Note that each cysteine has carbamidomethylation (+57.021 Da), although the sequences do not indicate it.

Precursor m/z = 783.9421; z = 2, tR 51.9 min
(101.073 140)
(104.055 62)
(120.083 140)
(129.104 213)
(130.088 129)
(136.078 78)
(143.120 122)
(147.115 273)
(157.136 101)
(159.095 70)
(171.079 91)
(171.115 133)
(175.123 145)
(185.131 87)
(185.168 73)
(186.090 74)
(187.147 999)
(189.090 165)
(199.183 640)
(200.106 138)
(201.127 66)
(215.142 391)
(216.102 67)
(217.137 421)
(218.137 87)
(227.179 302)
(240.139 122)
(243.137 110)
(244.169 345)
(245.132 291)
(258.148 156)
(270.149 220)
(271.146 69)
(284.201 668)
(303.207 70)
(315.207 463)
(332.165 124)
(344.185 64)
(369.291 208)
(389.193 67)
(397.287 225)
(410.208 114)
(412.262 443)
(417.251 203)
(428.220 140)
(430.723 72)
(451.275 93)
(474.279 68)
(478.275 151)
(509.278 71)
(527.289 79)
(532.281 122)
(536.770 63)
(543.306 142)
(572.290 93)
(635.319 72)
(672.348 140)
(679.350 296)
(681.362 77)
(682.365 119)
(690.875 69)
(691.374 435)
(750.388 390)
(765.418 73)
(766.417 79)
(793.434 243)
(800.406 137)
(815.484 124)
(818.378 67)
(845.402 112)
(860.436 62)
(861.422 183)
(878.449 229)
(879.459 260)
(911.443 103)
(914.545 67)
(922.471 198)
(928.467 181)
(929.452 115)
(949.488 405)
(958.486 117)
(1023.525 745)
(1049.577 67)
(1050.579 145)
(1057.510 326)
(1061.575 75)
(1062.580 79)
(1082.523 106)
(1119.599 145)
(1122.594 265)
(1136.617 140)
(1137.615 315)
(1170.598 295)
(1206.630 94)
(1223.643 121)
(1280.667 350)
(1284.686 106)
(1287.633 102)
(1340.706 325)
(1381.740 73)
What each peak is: 101.073: imm(Q); 104.055: imm(M); 129.104: y1-H2O; 130.088: y1-NH3; 147.115: y1; 199.183: a2; 227.179: b2; 244.169: y2; 284.201: b3; 315.207: y3; 369.291: a4; 397.287: b4; 412.262: y4; 543.306: y5; 672.348: y6; 800.406: y7; 911.443: y8-NH3; 928.467: y8; 1057.510: y9; 1137.615: b10-H2O; 1170.598: y10; 1340.706: y12
Best match: IIGLLEQQEMPAPK
Reliability: firm
Runners-up: n/a
Modifications: none
Elemental formula: C70H119N17O21S
Monoisotopic mass: 1565.8487 Da
Precursor error: +13.4 ppm
Matched intensity: 33%
Backbone bonds with an ion: 12 of 13
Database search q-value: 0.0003
Organism: Brochothrix thermosphacta
Likely also present: STVGTVTEINDYLR [z=2] - 175.123: y1; 189.090: b2; 451.275: y3; 793.434: y6; 922.471: y7; 1023.525: y8; 1122.594: y9; 1223.643: y10; 1280.667: y11

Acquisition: The proteins had been digested by trypsin. Instrument: Q Exactive HF-X (fragmentation by HCD).